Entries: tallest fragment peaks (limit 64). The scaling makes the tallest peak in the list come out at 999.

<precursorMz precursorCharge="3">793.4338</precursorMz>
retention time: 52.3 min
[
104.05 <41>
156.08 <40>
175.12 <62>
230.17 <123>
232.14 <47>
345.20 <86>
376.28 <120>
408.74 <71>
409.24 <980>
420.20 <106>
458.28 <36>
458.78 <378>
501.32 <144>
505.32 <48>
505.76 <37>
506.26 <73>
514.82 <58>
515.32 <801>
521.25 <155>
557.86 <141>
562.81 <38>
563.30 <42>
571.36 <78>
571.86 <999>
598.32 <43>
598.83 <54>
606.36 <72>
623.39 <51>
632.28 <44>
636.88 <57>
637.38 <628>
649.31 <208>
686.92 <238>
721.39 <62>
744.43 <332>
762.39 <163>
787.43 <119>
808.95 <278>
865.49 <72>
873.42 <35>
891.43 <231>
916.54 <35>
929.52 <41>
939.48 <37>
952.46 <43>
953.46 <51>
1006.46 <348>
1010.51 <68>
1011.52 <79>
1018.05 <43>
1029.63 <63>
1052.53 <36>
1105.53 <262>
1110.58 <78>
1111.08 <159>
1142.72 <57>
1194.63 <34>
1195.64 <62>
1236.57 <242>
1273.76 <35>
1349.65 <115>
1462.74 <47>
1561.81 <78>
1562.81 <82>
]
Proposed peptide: (tmt)-DK(tmt)DVLLMVDEIQTGMGR
Estimated probability: 0.99
Alternatives: n/a
Theoretical neutral mass: 2377.2751 Da
Error: +1.9 ppm
Intensity explained: 79%
Backbone bonds with an ion: 14 of 16
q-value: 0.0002
Ions assigned: 175.12 is y1 | 232.14 is y2 | 420.20 is y4 | 521.25 is y5 | 649.31 is y6 | 762.39 is y7 | 891.43 is y8 | 1006.46 is y9 | 1105.53 is y10 | 1236.57 is y11 | 1349.65 is y12 | 1462.74 is y13 | 1561.81 is y14 | 345.20 is b1 | 409.24 is b3++ | 916.54 is b4 | 458.78 is b4++ | 1029.63 is b5 | 515.32 is b5++ | 1142.72 is b6 | 571.86 is b6++ | 1273.76 is b7 | 637.38 is b7++ | 686.92 is b8++ | 744.43 is b9++ | 808.95 is b10++ | 865.49 is b11++ | 929.52 is b12++ | 632.28 is y6-NH3 | 873.42 is y8-H2O | 787.43 is prec-H2O+++ | 104.05 is M immonium | 230.17 is intact tag | 1562.81 is y14 M+1

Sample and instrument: The sample was prepared from Oceanidesulfovibrio marinus. Cleaved with trypsin. Setup: Q Exactive Plus, HCD.